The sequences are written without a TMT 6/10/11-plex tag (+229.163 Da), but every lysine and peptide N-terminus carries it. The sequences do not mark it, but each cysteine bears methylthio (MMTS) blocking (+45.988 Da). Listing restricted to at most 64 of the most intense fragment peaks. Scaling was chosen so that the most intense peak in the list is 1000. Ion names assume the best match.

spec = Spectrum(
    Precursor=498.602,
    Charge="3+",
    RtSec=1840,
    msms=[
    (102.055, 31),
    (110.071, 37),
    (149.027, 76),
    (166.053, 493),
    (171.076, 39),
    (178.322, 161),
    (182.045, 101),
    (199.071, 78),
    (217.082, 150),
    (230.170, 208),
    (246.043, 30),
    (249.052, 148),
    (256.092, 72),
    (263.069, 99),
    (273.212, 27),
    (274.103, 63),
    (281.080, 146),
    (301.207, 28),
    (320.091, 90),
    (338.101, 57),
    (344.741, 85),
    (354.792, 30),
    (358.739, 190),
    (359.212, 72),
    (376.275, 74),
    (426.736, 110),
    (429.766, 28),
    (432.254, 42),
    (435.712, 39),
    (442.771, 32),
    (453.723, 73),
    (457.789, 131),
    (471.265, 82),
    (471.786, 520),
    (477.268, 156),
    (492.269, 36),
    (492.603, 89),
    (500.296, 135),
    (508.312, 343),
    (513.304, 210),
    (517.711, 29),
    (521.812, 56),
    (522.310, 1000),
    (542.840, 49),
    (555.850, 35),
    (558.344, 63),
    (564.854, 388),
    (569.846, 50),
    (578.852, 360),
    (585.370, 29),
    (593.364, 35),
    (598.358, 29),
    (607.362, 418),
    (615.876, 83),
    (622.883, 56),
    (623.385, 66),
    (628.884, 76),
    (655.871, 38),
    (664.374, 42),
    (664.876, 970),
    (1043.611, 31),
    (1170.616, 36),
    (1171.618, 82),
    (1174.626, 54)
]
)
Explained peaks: 102.055 imm E, 166.053 y1, 217.082 y2-CH4SO, 230.170 intact tag, 263.069 y2-H2O, 274.103 y3-CH4SO, 281.080 y2, 320.091 y3-H2O, 338.101 y3, 358.739 b2 2+, 359.212 b1, 471.786 b4 2+, 477.268 parent-CH4SO 3+, 492.603 parent-H2O 3+, 513.304 b5-H2O 2+, 522.310 b5 2+, 569.846 b6-H2O 2+, 578.852 b6 2+, 598.358 b7-H2O 2+, 607.362 b7 2+, 655.871 b8-H2O 2+, 664.876 b8 2+, 1043.611 b5
Sequence: EKPETLGN[+0.9840]M[+15.9949] (secure, 99%)
Modifications: deamidation on N8 and oxidation on M9
Elemental formula: C58[13C]8H110N12[15N]2O22S
Theoretical neutral mass: 1492.7849 Da
Taxon: Mus musculus
Precursor neutral mass: 1492.784 Da
Order not shown by the fragments: P3-E4

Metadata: The sample was taken from Mus musculus. Sample conditions: strain: C57BL/6J; material: quadriceps muscle; extract: TiO2 phosphopeptide enrichment (acetyl-lysine flow-through); sex: female; mixed groups: young, aged, aged + Corylin, pooled reference. The digest was prepared with trypsin. Analysis was carried out on Orbitrap Fusion Lumos.